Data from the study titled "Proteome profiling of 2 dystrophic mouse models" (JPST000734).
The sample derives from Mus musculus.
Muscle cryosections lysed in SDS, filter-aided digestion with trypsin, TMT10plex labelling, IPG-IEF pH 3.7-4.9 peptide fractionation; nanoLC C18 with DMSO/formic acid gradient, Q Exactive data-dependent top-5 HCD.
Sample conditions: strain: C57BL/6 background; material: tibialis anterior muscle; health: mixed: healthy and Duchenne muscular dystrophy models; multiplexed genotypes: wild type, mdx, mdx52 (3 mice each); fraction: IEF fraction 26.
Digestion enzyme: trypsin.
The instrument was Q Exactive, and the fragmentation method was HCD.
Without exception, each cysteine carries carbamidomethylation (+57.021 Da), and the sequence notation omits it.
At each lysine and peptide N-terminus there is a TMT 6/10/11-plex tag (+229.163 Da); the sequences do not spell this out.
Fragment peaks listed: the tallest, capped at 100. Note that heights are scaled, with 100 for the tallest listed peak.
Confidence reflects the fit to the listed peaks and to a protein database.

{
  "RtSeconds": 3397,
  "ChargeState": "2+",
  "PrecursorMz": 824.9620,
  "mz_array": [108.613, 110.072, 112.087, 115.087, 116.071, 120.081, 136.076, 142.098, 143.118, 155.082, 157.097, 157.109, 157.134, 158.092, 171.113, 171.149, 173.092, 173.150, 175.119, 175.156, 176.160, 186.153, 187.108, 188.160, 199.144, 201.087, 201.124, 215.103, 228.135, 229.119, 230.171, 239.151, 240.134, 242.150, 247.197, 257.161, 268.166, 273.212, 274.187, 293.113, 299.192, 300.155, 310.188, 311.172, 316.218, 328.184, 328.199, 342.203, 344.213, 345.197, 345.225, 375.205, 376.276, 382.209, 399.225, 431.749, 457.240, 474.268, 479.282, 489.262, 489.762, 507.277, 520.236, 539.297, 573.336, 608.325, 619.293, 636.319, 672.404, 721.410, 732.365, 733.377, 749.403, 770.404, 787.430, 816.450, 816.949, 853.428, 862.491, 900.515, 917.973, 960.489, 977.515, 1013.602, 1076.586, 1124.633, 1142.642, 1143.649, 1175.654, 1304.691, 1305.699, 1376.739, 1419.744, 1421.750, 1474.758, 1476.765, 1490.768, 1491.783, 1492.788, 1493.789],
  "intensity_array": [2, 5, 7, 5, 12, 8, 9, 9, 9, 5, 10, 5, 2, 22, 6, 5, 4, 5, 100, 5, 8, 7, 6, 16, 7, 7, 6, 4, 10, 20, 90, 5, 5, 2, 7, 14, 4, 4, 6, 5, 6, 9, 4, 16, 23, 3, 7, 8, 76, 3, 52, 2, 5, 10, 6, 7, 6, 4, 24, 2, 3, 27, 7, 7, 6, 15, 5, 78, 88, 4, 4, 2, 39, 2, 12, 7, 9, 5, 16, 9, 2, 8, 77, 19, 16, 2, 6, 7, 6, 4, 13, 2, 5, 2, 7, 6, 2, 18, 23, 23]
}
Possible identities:
  NYELLDVVEAVR (0.99)
Modifications: only the fixed ones
Chemical formula: C71[13C]4H122N17[15N]O23
Calculated mass: 1647.9035 Da
Matched intensity: 77%
Bonds covered: 11 of 11
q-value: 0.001
Measured neutral mass: 1647.909 Da
Peaks accounted for: 175.12 [y1] | 274.19 [y2] | 345.23 [y3] | 474.27 [y4] | 573.34 [y5] | 672.40 [y6] | 787.43 [y7] | 900.52 [y8] | 1013.60 [y9] | 1142.64 [y10] | 1305.70 [y11] | 344.21 [b1] | 507.28 [b2] | 636.32 [b3] | 749.40 [b4] | 862.49 [b5] | 977.52 [b6] | 1076.59 [b7] | 1175.65 [b8] | 1304.69 [b9] | 157.11 [y1-H2O] | 158.09 [y1-NH3] | 257.16 [y2-NH3] | 328.20 [y3-NH3] | 457.24 [y4-NH3] | 770.40 [y7-NH3] | 1124.63 [y10-H2O] | 489.26 [b2-H2O] | 619.29 [b3-NH3] | 960.49 [b6-NH3] | 316.22 [a1] | 479.28 [a2] | 608.33 [a3] | 721.41 [a4] | 816.45 [parent-NH3^2] | 143.12 [int AV-CO] | 171.11 [int AV] | 171.15 [int VV-CO] | 173.09 [int EA-CO] | 187.11 [int DV-CO] | 199.14 [int VV] | 201.09 [int EA] | 201.12 [int LD-CO] | 215.10 [int DV] | 229.12 [int LD] | 293.11 [int YE] | 300.16 [int VEA] | 342.20 [int LLD] | 399.23 [int VVEA] | 112.09 [immonium R-NH3] | 136.08 [immonium Y] | 230.17 [intact tag] | 816.95 [parent-NH3^2 M+1] | 1143.65 [y10 M+1]